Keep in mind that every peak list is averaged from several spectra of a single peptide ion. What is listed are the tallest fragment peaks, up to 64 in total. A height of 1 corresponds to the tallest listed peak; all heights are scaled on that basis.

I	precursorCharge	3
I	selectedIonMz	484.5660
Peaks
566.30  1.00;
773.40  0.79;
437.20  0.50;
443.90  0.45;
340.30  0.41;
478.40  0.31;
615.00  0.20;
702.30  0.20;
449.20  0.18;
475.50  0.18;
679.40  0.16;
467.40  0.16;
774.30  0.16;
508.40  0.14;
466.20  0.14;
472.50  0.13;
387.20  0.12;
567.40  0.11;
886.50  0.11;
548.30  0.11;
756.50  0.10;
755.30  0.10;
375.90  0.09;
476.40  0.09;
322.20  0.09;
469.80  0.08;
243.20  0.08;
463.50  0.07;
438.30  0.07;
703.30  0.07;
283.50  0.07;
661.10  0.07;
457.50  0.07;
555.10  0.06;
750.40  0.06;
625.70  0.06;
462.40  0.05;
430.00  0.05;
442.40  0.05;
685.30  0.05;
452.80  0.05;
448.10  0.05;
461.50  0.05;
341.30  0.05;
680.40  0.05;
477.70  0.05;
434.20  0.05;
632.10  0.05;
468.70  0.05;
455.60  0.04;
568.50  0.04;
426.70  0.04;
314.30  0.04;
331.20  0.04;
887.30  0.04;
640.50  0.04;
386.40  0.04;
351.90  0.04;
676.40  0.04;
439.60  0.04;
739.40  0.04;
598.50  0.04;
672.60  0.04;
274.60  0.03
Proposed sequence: NPETLFALEDM[+15.9949]R
Assignment confidence: very strong, 99%
Formula: C62H98N16O22S | Monoisotopic mass: 1450.6762 Da | Backbone bonds with an ion: 6 of 11 | Protein: Myosin-1 (myo1, Q9Y7Z8) | Protein positions: 708-719 | Protein's organism: Schizosaccharomyces pombe | Stretches of unproven order: N1-L5, M11-R12
Identified fragments:
322.20	y2
437.20	y3
566.30	y4
679.40	y5
340.30	y5++
750.40	y6
375.90	y6++
449.20	y7++
702.30	b6
773.40	b7
387.20	b7++
886.50	b8
443.90	b8++
508.40	b9++
438.30	y3 iso1
567.40	y4 iso1
680.40	y5 iso1
703.30	b6 iso1
774.30	b7 iso1

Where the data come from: organism=Schizosaccharomyces pombe. The experiment used CID for fragmentation. Fragment m/z values are accurate only to about 0.5.